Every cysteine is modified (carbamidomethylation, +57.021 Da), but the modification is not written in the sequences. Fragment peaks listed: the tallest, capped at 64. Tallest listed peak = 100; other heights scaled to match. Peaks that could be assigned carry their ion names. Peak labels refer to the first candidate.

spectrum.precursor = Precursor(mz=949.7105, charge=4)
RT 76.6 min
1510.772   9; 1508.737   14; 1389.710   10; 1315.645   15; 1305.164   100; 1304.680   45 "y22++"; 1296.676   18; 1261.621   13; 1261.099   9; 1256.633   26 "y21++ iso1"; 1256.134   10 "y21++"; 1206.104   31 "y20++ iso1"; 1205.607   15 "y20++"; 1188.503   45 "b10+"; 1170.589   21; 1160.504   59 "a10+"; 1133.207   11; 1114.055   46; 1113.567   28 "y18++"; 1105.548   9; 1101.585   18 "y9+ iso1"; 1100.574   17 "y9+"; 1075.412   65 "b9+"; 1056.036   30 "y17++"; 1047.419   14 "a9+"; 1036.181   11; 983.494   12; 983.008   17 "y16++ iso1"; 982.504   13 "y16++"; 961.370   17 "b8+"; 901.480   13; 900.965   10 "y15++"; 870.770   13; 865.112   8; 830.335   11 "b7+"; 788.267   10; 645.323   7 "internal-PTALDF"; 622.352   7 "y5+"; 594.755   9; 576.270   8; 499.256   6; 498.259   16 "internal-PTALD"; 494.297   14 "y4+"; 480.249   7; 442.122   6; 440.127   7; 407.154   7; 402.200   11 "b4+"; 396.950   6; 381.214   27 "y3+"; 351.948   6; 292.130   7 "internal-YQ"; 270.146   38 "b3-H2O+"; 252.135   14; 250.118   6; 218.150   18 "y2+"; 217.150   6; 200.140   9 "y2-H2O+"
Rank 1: SSINYENMNIPTALDFYQTSLRDPAFYQLYAK + a sodium ion in place of a proton (+21.982 Da) (site open), probability 0.90

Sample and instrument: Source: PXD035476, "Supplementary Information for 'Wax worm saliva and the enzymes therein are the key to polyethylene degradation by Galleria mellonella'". The sample derives from Galleria mellonella. Saliva diluted in Tris-Cl/NaCl/DTT/glycerol buffer; tryptic peptides separated on Easy-nLC 1000 with PepMap C18 (15 cm), 60 min gradient; Q Exactive HF, data-dependent top-15 HCD, positive mode; Sequest/Proteome Discoverer search. Recorded for this sample: material: saliva; time: larva; medium: beeswax. Proteins were digested with trypsin. Instrument for these spectra: Q Exactive HF.